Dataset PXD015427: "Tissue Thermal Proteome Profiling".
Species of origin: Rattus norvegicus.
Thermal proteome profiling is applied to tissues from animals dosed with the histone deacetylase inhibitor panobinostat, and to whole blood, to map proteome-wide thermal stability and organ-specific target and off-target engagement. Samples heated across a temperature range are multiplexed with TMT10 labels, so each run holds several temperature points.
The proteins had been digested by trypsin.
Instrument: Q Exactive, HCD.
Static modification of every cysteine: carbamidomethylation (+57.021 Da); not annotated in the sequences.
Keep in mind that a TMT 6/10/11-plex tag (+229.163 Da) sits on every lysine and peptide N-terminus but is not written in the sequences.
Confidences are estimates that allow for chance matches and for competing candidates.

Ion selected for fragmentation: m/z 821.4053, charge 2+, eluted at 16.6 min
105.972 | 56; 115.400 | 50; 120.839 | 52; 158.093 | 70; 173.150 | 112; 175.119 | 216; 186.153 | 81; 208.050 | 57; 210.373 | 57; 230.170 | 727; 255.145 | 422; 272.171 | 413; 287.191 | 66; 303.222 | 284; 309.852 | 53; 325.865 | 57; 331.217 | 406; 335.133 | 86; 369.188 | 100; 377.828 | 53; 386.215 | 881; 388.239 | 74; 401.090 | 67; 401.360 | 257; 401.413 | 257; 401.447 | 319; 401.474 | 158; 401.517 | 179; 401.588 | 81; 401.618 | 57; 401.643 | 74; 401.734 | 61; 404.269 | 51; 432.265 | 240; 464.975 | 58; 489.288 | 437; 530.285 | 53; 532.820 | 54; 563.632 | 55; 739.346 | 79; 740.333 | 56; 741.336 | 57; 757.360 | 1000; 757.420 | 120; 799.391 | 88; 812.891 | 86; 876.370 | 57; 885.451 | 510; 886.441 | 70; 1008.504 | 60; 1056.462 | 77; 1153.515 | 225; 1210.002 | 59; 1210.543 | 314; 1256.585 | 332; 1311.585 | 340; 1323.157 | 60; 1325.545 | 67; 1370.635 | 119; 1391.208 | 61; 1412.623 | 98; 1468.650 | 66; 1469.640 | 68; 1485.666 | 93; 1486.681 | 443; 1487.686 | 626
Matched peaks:
175.119 y1 +R
272.171 y2 +P
386.215 y3 +N
757.360 y6 +QQD
1056.462 y9 +PSD
1153.515 y10 +P
1210.543 y11 +G
1311.585 y12 +T
331.217 b1 +T
432.265 b2 +T
489.288 b3 +G
885.451 b7
1256.585 b10 +QQD
1370.635 b11 +N
158.093 y1-NH3
255.145 y2-NH3
369.188 y3-NH3
739.346 y6-H2O
740.333 y6-NH3
303.222 a1
404.269 a2
812.891 precursor-NH3²⁺
230.170 cleaved tag
Call: TTGPPSDQQDNPR
Chance of being right: 0.99
Calculated monoisotopic mass: 1640.7957 Da
Explained intensity: 61%
Bond coverage: 8 of 12
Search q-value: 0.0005
Order taken from the database: P5-D7, Q8-D10